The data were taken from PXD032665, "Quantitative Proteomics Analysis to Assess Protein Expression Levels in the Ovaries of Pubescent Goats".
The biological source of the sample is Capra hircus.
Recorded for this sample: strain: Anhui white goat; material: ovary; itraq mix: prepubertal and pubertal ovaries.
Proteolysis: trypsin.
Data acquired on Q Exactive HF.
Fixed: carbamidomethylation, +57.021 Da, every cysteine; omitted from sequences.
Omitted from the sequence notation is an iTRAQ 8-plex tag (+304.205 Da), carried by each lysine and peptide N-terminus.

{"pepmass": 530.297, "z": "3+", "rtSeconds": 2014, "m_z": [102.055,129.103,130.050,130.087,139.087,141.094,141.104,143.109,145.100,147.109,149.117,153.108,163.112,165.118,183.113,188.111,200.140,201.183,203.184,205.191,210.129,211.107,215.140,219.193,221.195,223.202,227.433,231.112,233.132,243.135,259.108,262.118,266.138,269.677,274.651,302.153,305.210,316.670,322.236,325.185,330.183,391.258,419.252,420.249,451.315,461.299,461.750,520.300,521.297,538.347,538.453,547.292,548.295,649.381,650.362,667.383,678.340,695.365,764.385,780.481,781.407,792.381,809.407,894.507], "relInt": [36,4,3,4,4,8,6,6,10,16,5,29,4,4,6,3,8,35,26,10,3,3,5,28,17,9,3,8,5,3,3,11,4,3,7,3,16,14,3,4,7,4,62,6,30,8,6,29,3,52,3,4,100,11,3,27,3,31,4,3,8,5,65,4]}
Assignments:
mz,ion
451.315,y1
538.347,y2
269.677,y2(2+)
667.383,y3
780.481,y4
894.507,y5
521.297,y6(2+)
419.252,b1
548.295,b2
695.365,b3
809.407,b4
649.381,y3-H2O
650.362,y3-NH3
678.340,b3-NH3
792.381,b4-NH3
391.258,a1
520.300,a2
781.407,a4
215.140,internal LE-CO
243.135,internal LE
262.118,internal FN
102.055,immonium E
305.210,cleaved tag
Peptide matches:
#1 NEFNLESK, probability 0.99
Mods: only the fixed ones
Intensity explained: 60%
Backbone bonds with an ion: 7 of 7
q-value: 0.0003
Stretches of unproven order: none